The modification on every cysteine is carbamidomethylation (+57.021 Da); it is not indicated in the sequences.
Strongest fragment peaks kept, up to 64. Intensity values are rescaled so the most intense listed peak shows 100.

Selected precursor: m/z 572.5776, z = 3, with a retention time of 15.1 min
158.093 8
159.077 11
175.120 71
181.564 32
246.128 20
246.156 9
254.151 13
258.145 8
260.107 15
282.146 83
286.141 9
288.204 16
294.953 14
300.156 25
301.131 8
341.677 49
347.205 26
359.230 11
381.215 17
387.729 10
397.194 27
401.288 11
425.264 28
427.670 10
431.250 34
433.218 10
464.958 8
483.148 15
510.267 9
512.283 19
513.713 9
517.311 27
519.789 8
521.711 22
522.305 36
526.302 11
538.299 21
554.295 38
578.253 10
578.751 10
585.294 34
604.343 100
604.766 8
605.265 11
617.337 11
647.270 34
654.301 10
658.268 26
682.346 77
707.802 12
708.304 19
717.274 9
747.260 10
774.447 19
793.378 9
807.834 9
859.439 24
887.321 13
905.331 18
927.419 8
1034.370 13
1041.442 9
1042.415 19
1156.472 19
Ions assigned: y5 at 682.35 | y1 at 175.12 | y5++ at 341.68 | y10++ at 647.27 | y4 at 585.29 | y3 at 425.26 | y6-H2O++ at 397.19 | y9 at 1156.47 | b8 at 905.33 | y2 at 288.20 | internal HDDD at 483.15 | b8-H2O at 887.32 | b9 at 1034.37 | b2 at 159.08 | y8 at 1041.44 | y13++ at 807.83 | y6-H2O at 793.38 | y1-NH3 at 158.09
First choice: TGTYHDDDEPCHLR
Certainty: near certain, 99%
Mass error: +6.1 ppm
Backbone bonds with an ion: 11 of 13
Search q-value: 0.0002
Precursor neutral mass: 1714.711 Da

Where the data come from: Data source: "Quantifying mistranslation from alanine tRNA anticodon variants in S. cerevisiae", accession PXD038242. organism=Saccharomyces cerevisiae. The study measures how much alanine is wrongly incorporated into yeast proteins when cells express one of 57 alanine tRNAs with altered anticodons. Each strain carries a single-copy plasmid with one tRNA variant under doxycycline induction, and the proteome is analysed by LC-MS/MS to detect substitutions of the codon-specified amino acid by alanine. Sample conditions: material: cells; medium: medium lacking leucine and uracil. Enzyme used for proteolysis: trypsin. Tandem mass spectra were obtained on Orbitrap Eclipse by means of HCD fragmentation.